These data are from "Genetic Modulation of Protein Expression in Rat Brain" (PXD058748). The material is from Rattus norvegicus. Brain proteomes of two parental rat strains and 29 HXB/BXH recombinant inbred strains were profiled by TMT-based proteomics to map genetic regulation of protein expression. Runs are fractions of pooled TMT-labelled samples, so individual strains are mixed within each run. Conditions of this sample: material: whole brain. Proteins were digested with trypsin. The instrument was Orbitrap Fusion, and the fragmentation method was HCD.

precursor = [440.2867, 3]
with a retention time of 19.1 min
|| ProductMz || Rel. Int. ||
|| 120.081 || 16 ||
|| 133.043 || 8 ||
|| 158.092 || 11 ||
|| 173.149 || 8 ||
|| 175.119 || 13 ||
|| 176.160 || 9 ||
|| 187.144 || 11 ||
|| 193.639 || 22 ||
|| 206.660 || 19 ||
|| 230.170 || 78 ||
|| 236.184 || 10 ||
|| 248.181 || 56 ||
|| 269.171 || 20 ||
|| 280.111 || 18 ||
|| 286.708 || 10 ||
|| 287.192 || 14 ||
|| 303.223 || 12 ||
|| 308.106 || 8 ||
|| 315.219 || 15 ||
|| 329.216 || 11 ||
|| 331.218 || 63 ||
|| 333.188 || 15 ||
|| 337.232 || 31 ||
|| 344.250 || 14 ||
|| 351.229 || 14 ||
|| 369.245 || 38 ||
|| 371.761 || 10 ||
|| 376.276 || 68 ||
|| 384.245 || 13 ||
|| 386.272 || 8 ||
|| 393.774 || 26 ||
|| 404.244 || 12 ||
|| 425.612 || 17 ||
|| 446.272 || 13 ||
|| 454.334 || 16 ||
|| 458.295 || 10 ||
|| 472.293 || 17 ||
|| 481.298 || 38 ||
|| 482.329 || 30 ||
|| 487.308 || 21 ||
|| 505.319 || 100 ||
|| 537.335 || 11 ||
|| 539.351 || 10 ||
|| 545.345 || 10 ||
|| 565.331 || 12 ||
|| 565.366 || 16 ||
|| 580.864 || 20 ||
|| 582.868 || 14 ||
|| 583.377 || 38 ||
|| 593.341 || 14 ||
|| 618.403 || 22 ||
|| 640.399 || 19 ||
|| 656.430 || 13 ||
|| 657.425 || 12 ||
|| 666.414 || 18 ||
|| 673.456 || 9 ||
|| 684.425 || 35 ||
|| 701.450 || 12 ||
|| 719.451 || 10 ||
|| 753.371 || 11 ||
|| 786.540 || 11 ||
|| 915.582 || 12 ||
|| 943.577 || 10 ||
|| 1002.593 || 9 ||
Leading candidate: (tmt)-RLTTIEK(tmt) (tentative) or (tmt)-RITTLEK(tmt) (tentative)
Measured neutral mass: 1317.838 Da
Peak labels (first sequence): 376.276 y1, 505.319 y2, 618.403 y3, 719.451 y4, 386.272 b1, 193.639 b1^2, 701.450 b4, 351.229 b4^2, 943.577 b6, 472.293 b6^2, 487.308 y2-18, 482.329 b2-17, 583.377 b3-17, 684.425 b4-17, 673.456 a4, 915.582 a6, 230.170 tag ion
Probable second peptide in the scan: (tmt)-TPHC(cam)FLTGR, charge 3, m/z 439.90; its peaks: 175.119 y1, 333.188 y3, 446.272 y4, 565.331 b3, 593.341 y5, 753.371 y6